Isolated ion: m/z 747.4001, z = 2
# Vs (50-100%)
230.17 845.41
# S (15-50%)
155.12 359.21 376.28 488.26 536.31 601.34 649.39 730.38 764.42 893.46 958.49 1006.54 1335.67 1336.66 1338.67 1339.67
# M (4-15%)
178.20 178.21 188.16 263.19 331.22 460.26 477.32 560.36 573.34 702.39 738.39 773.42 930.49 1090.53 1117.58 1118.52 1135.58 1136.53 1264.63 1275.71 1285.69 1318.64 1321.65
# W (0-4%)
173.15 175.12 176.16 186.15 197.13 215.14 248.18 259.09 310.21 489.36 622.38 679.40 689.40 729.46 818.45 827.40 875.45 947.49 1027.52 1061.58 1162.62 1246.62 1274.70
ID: [+229.1629]-EELEDIC[+57.0215]K[+229.1629] (0.99)
Molecular formula: C58[13C]8H110N12[15N]2O22S | Theoretical neutral mass: 1492.7849 Da | Error: +0.5 ppm | Species: Mus musculus | Measured neutral mass: 1492.786 Da
Matched peaks: y1 at 376.28, y2 at 536.31, y3 at 649.39, y4 at 764.42, y5 at 893.46, y6 at 1006.54, y7 at 1135.58, b1 at 359.21, b2 at 488.26, b3 at 601.34, b4 at 730.38, b5 at 845.41, b6 at 958.49, b7 at 1118.52, y5-H2O at 875.45, y7-H2O at 1117.58, b5-H2O at 827.40, a1 at 331.22, a2 at 460.26, a3 at 573.34, a4 at 702.39, a6 at 930.49, a7 at 1090.53, precursor-H2O++ at 738.39, intact tag at 230.17

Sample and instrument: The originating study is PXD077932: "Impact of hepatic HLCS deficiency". Taxonomy: Mus musculus. Experimental condition: run type: fraction series; material: liver; genotype: Hlcs floxed; time: 24 h fasted; tmt mix: eGFP-injected control and iCre-injected Hlcs liver knockout; fraction: 24. Digested with trypsin. Setup: Orbitrap Fusion Lumos, HCD.